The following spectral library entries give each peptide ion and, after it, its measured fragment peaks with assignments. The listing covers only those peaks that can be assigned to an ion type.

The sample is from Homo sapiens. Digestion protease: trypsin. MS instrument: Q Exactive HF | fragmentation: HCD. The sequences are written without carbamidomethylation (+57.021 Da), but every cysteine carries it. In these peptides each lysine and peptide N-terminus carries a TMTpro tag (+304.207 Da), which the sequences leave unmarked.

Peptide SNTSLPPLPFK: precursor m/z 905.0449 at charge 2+
    305.215: 10 whole tag
    308.198: 7 int LPP
    392.246: 10 b1
    451.321: 28 y1
    501.820: 9 y6++
    506.291: 7 b2
    552.319: 4 int PPLPF
    579.344: 3 a3
    598.389: 3 y2
    607.338: 14 b3
    666.377: 6 a4
    676.360: 16 b4-H2O
    694.371: 57 b4
    695.442: 89 y3
    779.460: 25 a5
    789.444: 21 b5-H2O
    807.455: 74 b5
    808.529: 6 y4
    1002.633: 100 y6
    1086.647: 3 a8
    1114.645: 8 b8
P(correct): 99%

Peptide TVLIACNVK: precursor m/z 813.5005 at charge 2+
    305.215: 22 whole tag
    378.268: 7 a1
    406.263: 58 b1
    451.321: 77 y1
    477.336: 12 a2
    487.320: 10 b2-H2O
    505.331: 61 b2
    550.389: 23 y2
    590.421: 10 a3
    618.416: 100 b3
    664.432: 19 y3
    703.507: 10 a4
    731.500: 71 b4
    802.537: 39 b5
    804.990: 6 precursor-NH3++
    824.464: 38 y4
    895.502: 57 y5
    934.575: 6 a6
    962.568: 14 b6
    1008.585: 28 y6
    1076.611: 24 b7
    1121.671: 21 y7
    1175.680: 19 b8
    1220.736: 10 y8
P(correct): 99%